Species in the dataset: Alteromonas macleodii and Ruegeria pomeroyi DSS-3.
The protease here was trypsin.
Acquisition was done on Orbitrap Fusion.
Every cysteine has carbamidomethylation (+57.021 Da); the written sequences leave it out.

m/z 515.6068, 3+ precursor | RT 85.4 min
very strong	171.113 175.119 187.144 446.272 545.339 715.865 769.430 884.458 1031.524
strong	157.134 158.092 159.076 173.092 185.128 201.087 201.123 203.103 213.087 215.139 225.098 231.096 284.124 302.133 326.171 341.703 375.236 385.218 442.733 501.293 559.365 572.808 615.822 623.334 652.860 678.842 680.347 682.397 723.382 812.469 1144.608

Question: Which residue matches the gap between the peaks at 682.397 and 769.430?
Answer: Delta = 87.033; match: serine (S) (residue mass 87.032).

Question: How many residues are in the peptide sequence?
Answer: 14 amino acid residues.

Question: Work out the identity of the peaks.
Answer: 175.119 [y1 +R]; 375.236 [y3 +SL]; 446.272 [y4 +A]; 545.339 [y5 +V]; 682.397 [y6 +H]; 341.703 [y6^2]; 769.430 [y7 +S]; 385.218 [y7^2]; 884.458 [y8 +D]; 442.733 [y8^2]; 1031.524 [y9 +F]; 1144.608 [y10 +L]; 572.808 [y10^2]; 623.334 [y11^2 +T]; 171.113 [b2 +VA]; 158.092 [y1-NH3]; 678.842 [y12-H2O^2]; 159.076 [AS internal]; 173.092 [AE-CO internal]; 187.144 [TL-CO internal]; 201.087 [AE internal]; 201.123 [SL internal]; 203.103 [ET-CO internal]; 213.087 [ET-H2O internal]; 215.139 [TL internal]; 225.098 [SH internal]; 231.096 [ET internal]; 284.124 [AET-H2O internal]; 302.133 [AET internal]

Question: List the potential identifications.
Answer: VAETLFDSHVASLR - high

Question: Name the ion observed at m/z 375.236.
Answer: What appears at m/z 375.236 is y3, namely the last 3 residues (SLR), charge 1+.

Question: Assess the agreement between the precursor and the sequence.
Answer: From the calculated m/z, 515.6071, an error of -0.6 ppm follows.